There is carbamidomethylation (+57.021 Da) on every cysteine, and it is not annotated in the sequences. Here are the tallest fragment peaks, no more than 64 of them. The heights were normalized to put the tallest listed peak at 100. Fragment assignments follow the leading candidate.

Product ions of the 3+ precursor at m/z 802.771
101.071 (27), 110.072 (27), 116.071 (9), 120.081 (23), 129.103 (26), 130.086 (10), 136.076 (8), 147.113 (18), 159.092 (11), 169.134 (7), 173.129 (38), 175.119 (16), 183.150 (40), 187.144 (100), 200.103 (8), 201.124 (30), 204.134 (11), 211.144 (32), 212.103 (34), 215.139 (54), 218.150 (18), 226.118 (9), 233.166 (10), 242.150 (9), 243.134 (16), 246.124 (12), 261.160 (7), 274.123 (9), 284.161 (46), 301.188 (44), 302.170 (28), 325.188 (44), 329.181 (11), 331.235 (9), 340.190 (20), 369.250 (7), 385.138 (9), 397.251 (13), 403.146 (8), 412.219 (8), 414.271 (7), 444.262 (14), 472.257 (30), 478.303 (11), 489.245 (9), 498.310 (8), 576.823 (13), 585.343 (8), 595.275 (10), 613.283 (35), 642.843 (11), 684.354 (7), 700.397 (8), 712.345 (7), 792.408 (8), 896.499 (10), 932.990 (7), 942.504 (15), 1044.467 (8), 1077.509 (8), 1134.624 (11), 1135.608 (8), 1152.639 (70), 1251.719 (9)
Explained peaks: immonium Q = 101.071; immonium H = 110.072; y1-H2O = 129.103; y1-NH3 = 130.086; y1 = 147.113; a2 = 187.144; b2 = 215.139; b3-H2O = 284.161; b3 = 302.170; int(PLN) = 325.188; int(SLQ) = 329.181; int(PLE) = 340.190; b4-H2O = 397.251; int(EGTD) = 403.146; y4 = 498.310; y10++ = 576.823; int(PLEGTD) = 613.283; y6 = 700.397; y8 = 942.504; y10-H2O = 1134.624; y10-NH3 = 1135.608; y10 = 1152.639; y11 = 1251.719
Candidate: TLSLQPLEGTDVPLNQTTHTLK (strong)
Mods: none
Elemental formula: C105H176N28O36
Theoretical neutral mass: 2405.2802 Da
Backbone bonds with an ion: 8 of 21
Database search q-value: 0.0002
Protein match: Coatomer subunit gamma (NCU01992, Q7SFN9)
Protein's organism: Neurospora crassa

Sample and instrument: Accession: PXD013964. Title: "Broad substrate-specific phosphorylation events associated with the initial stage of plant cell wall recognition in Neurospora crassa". Sample species: Neurospora crassa. Conditions of this sample: strain: FGSC 2489; genotype: wild type; medium: Vogel's salts, pre-grown on 2% sucrose; treatment: D-galacturonic acid + L-rhamnose; dose: 1 mM each; time: 2 minute. The digesting enzyme was trypsin. The spectra were recorded on Q Exactive.